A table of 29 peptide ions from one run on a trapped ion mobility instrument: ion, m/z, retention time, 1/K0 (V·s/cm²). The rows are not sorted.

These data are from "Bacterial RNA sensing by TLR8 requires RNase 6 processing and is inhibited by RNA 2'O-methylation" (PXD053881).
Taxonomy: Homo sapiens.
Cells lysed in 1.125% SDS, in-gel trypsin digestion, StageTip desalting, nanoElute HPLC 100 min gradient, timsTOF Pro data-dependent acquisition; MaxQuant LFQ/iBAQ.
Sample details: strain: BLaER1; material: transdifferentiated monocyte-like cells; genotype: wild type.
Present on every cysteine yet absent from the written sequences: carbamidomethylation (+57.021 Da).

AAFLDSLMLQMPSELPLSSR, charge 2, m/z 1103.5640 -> 1/K0 1.242, RT 91.7 min
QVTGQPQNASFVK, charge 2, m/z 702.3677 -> 1/K0 0.980, RT 21.7 min
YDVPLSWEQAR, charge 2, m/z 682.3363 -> 1/K0 0.949, RT 62.1 min
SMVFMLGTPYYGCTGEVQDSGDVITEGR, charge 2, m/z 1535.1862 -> 1/K0 1.441, RT 84.4 min
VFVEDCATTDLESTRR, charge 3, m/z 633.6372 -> 1/K0 0.876, RT 41.2 min
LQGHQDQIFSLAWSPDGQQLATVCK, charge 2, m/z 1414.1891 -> 1/K0 1.384, RT 77.1 min
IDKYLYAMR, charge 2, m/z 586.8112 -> 1/K0 0.913, RT 31.5 min
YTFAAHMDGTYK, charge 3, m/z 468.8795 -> 1/K0 0.810, RT 33.0 min
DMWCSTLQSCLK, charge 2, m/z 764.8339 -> 1/K0 1.002, RT 67.8 min
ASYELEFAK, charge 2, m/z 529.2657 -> 1/K0 0.865, RT 42.9 min
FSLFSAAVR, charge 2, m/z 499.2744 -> 1/K0 0.822, RT 65.8 min
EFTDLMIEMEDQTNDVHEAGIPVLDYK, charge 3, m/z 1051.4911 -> 1/K0 1.031, RT 88.2 min
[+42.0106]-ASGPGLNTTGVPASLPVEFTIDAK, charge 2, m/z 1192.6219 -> 1/K0 1.310, RT 85.1 min
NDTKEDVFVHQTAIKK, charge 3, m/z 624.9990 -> 1/K0 0.883, RT 16.0 min
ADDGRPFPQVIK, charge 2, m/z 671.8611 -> 1/K0 0.970, RT 35.6 min
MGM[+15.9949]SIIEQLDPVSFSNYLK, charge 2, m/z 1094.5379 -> 1/K0 1.234, RT 90.0 min
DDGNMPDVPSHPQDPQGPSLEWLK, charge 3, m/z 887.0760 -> 1/K0 0.971, RT 72.8 min
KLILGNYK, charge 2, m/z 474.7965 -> 1/K0 0.850, RT 19.2 min
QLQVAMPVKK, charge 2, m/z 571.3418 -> 1/K0 0.906, RT 24.7 min
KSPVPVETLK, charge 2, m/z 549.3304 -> 1/K0 0.872, RT 19.2 min
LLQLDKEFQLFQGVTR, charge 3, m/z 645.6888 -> 1/K0 0.824, RT 83.1 min
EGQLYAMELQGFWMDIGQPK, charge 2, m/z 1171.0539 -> 1/K0 1.278, RT 90.8 min
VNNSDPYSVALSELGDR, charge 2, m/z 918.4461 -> 1/K0 1.109, RT 72.5 min
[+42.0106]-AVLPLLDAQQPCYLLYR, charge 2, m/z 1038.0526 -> 1/K0 1.193, RT 90.5 min
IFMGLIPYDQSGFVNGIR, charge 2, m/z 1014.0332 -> 1/K0 1.159, RT 87.4 min
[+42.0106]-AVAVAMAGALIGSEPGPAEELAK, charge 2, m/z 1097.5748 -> 1/K0 1.359, RT 95.3 min
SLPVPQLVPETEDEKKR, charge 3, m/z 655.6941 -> 1/K0 0.879, RT 47.2 min
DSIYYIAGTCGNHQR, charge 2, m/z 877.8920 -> 1/K0 1.138, RT 33.1 min
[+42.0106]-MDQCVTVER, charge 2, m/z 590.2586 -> 1/K0 0.896, RT 38.6 min